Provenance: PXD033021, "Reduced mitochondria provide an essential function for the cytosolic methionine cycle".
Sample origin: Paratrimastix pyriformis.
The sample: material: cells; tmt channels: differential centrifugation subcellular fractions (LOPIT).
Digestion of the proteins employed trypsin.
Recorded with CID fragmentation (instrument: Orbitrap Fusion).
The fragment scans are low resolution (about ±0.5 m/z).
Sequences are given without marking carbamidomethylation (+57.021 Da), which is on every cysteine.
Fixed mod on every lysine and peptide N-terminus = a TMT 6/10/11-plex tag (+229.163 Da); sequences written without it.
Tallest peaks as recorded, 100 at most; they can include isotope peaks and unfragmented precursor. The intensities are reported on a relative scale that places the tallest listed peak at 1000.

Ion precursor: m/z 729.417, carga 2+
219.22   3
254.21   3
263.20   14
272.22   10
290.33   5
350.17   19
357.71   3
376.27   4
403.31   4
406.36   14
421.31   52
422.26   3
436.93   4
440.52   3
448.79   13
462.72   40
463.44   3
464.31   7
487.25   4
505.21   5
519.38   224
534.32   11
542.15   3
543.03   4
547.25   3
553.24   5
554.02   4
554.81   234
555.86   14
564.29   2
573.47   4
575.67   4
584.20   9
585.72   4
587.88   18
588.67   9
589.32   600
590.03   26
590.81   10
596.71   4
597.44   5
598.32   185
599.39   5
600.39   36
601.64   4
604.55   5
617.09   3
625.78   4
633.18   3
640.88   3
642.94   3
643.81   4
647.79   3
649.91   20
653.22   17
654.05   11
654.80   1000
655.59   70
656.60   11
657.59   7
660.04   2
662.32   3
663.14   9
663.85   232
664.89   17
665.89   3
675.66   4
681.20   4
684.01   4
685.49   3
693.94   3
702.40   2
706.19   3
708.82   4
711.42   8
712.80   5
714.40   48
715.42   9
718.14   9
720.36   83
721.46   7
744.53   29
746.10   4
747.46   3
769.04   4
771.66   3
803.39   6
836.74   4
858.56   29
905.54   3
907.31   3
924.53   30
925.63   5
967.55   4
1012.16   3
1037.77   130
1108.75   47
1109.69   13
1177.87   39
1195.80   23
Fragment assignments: 1037.77 -> b8; 720.36 -> prec-H2O²⁺; 421.31 -> y4; 714.40 -> b5; 1108.75 -> b9; 1177.87 -> b10-H2O; 600.39 -> b4; 924.53 -> b7; 744.53 -> y7; 858.56 -> y8; 1195.80 -> b10; 1109.69 -> b9 isotope; 715.42 -> b5 isotope; 925.63 -> b7 isotope; 422.26 -> y4 isotope
Peptide: ADAINPLIASML (highly likely)
Modified residues: only the fixed ones
Elemental formula: C62[13C]4H113N14[15N]O19S
Theoretical neutral mass: 1456.8162 Da
Bond coverage: 6 of 11
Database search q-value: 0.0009
Protein: 60S ribosomal protein L7 (PAPYR_6524, A0ABQ8UI34)
Organism: Paratrimastix pyriformis